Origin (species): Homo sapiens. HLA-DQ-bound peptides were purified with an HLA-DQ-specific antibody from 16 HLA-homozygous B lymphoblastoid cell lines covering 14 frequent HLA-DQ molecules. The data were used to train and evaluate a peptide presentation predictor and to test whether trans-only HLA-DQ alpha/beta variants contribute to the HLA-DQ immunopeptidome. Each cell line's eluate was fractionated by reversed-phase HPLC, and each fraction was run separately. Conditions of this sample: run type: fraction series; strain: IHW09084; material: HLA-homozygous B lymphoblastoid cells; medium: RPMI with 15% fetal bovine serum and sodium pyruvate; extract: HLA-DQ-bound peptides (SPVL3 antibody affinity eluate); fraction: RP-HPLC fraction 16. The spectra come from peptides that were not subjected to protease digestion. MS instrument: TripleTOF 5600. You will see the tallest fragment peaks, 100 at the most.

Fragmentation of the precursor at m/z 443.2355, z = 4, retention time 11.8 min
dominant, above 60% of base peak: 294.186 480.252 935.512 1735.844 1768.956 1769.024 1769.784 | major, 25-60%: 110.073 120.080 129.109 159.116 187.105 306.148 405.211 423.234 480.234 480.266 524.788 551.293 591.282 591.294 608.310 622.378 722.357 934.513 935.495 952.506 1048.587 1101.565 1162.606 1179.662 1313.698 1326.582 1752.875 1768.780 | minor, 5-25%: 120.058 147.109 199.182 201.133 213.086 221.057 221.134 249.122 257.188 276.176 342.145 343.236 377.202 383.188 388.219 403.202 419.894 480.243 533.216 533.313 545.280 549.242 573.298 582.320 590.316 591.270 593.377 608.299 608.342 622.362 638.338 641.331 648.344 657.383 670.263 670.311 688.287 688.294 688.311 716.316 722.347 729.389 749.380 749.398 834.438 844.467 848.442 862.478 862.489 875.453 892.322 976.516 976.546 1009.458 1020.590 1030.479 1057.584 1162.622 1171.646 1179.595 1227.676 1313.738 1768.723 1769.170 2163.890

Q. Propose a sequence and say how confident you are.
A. SVKLGHPDTLNQGEFK, 99%

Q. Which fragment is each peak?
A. y2 294.186 | y4 480.243 | y5 608.299 | y6 722.347 | b2 187.105 | b6 622.362 | b8 834.438 | b9 935.495 | b10 1048.587 | b10^2 524.788 | b11 1162.622 | b11^3 388.219 | y3-H2O 405.211 | y5-NH3 591.282 | b11-NH3^2 573.298 | imm(H) 110.073 | imm(F) 120.080

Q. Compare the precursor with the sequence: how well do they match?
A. m/z (calc) = 443.2350; error = +1.2 ppm.